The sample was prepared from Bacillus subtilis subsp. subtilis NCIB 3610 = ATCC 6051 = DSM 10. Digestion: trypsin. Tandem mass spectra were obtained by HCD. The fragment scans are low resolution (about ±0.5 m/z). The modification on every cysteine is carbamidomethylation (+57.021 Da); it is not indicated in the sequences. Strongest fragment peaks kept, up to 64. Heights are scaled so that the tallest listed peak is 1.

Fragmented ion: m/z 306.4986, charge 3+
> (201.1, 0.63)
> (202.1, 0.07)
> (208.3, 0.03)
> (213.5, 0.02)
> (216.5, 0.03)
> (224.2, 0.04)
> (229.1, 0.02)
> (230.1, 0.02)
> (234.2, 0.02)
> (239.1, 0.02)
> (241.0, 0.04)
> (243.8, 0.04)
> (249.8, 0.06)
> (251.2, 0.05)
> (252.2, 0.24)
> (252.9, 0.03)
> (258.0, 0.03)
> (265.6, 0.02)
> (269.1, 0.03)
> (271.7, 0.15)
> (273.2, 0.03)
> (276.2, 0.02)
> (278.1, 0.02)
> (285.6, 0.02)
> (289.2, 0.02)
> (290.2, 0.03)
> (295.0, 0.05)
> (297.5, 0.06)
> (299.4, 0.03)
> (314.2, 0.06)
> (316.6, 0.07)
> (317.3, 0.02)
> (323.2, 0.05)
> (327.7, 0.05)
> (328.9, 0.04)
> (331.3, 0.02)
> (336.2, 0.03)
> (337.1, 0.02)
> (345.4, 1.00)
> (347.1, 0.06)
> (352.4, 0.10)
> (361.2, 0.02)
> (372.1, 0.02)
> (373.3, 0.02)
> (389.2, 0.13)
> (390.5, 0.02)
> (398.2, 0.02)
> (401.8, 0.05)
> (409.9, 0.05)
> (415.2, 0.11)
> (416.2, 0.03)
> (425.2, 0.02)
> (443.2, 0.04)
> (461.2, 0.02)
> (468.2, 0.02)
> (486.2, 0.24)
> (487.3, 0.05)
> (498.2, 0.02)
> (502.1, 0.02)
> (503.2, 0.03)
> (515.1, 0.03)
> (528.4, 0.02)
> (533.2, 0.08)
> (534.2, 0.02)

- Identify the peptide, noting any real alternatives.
  DLGEATRR [0.99]

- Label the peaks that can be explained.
  201.1 (a2) | 229.1 (b2) | 252.2 (y4++) | 345.4 (y6++) | 415.2 (b4) | 416.2 (b4 13C) | 486.2 (b5) | 487.3 (b5 13C)

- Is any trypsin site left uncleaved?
  After R7; 1 in total.

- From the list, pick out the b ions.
  b2, b4 and b5.